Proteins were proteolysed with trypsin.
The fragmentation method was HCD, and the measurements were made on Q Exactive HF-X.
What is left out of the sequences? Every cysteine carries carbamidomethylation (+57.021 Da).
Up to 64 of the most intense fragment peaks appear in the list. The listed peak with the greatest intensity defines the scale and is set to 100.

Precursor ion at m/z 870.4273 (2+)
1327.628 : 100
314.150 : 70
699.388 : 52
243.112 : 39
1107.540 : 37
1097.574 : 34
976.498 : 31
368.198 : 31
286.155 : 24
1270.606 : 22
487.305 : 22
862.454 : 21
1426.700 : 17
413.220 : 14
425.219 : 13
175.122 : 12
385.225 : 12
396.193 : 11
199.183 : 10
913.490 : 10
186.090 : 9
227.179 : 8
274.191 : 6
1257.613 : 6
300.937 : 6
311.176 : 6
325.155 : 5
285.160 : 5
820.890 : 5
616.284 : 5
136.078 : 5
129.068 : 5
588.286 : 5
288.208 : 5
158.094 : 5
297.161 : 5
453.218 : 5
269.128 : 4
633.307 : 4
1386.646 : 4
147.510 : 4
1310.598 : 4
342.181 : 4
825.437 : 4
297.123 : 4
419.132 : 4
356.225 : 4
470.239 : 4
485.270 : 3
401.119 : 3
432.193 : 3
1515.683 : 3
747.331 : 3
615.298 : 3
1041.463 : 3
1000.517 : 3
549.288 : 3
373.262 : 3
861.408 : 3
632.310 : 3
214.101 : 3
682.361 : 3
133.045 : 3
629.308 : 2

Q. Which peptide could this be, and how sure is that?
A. GANAVGYMNYPDNVVR (high, 99%)

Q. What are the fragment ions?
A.
ion	m/z
b2	129.068
Imm-Y	136.078
y1-NH3	158.094
y1	175.122
int. AN	186.090
b3	243.112
y2	274.191
int. NAV	285.160
a4	286.155
b4-NH3	297.123
b4	314.150
int. NAVG	342.181
y3	373.262
a5	385.225
b5-NH3	396.193
b5	413.220
b6-NH3	453.218
b6	470.239
y4	487.305
b7-H2O	615.298
b7-NH3	616.284
b7	633.307
y6-NH3	682.361
y6	699.388
b8-NH3	747.331
y7	862.454
y8	976.498
b10	1041.463
y9	1107.540
y10	1270.606
y11-NH3	1310.598
y11	1327.628
y12	1426.700

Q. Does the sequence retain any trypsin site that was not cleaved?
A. No.

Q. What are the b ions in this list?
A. b2, b3, b4, b5, b6, b7 and b10.

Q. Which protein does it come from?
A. Pyruvate carboxylase (CNY62_02285, A0A1D2LTM3, Brochothrix thermosphacta), residues 614 to 629 (shared; other genes: 1).

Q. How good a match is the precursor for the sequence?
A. theoretical_mz=870.4121; error=+17.4 ppm.